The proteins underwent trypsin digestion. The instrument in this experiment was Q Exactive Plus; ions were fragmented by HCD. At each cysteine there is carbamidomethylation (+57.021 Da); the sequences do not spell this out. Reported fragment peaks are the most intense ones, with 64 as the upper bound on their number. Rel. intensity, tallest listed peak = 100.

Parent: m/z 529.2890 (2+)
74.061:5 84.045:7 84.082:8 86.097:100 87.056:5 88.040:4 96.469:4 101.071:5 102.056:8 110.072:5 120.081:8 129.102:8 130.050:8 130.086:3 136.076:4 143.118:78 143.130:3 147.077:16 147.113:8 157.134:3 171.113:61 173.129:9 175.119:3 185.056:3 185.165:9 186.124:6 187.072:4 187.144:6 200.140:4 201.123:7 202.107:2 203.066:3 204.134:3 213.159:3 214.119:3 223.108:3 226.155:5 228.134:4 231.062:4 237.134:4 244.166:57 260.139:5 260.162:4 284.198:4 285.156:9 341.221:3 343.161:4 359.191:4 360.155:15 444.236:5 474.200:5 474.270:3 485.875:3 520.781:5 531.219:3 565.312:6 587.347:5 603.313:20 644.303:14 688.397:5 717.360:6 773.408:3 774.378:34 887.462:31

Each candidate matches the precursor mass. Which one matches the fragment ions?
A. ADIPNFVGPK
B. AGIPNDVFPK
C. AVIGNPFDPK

Candidate C.

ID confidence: almost certain
Ion assignments: y1 = 147.113 | y2 = 244.166 | y3 = 359.191 | y5 = 603.313 | y6 = 717.360 | y7 = 774.378 | y8 = 887.462 | y8^2+ = 444.236 | b2 = 171.113 | b3 = 284.198 | b4 = 341.221 | y1-18 = 129.102 | y1-17 = 130.086 | y2-18 = 226.155 | a2 = 143.118 | internal-VI-28 = 185.165 | internal-VI = 213.159 | internal-IGN = 285.156 | internal-PFD = 360.155 | internal-NPFD = 474.200 | Imm-K-17 = 84.082 | Imm-L/I = 86.097 | Imm-N = 87.056 | Imm-D = 88.040 | Imm-F = 120.081